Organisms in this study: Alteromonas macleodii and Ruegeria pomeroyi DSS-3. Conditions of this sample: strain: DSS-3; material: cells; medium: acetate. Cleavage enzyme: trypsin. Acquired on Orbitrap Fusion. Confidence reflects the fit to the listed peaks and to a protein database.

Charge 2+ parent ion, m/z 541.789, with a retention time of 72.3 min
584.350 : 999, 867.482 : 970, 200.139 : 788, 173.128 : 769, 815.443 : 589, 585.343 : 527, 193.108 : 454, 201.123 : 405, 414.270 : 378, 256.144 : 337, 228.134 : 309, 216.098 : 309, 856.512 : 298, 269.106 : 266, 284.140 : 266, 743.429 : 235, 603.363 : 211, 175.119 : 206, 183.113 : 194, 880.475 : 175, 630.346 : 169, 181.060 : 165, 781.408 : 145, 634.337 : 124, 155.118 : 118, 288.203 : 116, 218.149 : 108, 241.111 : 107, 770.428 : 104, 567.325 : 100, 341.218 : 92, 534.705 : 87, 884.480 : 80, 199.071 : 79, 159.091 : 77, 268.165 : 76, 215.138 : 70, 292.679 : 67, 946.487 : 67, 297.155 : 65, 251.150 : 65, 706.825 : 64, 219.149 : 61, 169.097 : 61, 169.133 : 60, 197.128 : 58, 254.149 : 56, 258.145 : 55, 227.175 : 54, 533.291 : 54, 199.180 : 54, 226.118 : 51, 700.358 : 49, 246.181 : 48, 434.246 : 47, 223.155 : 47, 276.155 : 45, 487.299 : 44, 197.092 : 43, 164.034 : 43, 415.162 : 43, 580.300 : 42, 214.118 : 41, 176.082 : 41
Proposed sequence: SQPWPQAIR - very high, 99%
Modifications: none | Molecular formula: C49H75N15O13 | Monoisotopic mass: 1081.5669 Da | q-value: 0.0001 | Species: Ruegeria pomeroyi | Measured neutral mass: 1081.563 Da | Order not fixed by the main ion series: S1-Q2, Q6-A7
Peak identities: 175.119 (y1), 288.203 (y2), 487.299 (y4), 584.350 (y5), 292.679 (y5^2), 770.428 (y6), 867.482 (y7), 434.246 (y7^2), 216.098 (b2), 567.325 (y5-NH3), 199.071 (b2-NH3), 297.155 (internal-PQA), 159.091 (imm(W))
Probably mixed in: NIILSEPVAK, 2+, precursor 542.32. Ions: 218.149 (y2), 228.134 (b2), 341.218 (b3), 414.270 (y4), 630.346 (y6), 743.429 (y7), 856.512 (y8)